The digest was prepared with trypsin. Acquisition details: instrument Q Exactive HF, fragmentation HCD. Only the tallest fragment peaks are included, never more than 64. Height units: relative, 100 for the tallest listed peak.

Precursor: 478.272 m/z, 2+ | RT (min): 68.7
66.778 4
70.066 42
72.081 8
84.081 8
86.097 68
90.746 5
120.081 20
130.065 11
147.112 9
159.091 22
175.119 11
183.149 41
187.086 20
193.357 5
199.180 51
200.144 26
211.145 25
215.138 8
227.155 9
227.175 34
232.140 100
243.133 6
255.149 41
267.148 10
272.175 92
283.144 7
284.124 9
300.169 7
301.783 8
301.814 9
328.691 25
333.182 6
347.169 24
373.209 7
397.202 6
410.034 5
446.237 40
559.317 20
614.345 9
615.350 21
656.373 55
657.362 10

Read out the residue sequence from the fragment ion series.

The precursor ion at m/z 478.272 carries charge 2+, so its neutral mass is 954.529 Da.

y series, read from the C-terminus, starting from water plus a proton (19.018):
y1 175.119: +156.101 = R
y2 232.140: +57.021 = G
y3 347.169: +115.029 = maybe D
y4 446.237: +99.068 = V
y5 559.317: +113.080 = L/I
y6 656.373: +97.056 = P
Step from the last y ion to MH+: 299.16 = a mass that would fit L/I + W

Together the steps give {299.16}PLV{115.029}GR, with each open stretch written as its mass. L is written for L/I.

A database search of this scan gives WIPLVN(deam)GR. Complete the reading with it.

- WI: calculated 299.163, observed 299.16
- N(deam): calculated 115.027, observed 115.029
Whole peptide: calculated 954.529 Da, measured 954.529.

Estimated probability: 99%
Explained peaks: 232.14: y2+ | 272.18: a2+ | 86.10: imm. L/I | 656.37: y6+ | 70.07: imm. P | 183.15: internal IP-CO | 446.24: y4+ | 211.15: internal IP | 328.69: y6++ | 347.17: y3+ | 159.09: imm. W | 559.32: y5+ | 175.12: y1+ | 72.08: imm. V | 300.17: b2+